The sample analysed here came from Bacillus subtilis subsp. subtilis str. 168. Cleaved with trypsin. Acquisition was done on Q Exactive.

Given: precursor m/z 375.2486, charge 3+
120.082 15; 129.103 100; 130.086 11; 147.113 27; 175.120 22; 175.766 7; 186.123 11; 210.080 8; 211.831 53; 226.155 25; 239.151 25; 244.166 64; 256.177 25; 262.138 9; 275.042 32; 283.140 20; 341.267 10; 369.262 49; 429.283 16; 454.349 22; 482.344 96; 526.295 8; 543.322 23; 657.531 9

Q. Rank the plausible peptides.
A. VRILVNGKPK
Conf.: secure
Not ruled out: none in contention

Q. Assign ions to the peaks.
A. 129.103 [y1-H2O], 130.086 [y1-NH3], 147.113 [y1], 186.123 [int GK], 226.155 [y2-H2O], 239.151 [b2-NH3], 244.166 [y2], 256.177 [b2], 341.267 [a3], 369.262 [b3], 429.283 [y4], 454.349 [a4], 482.344 [b4], 526.295 [y5-NH3], 543.322 [y5]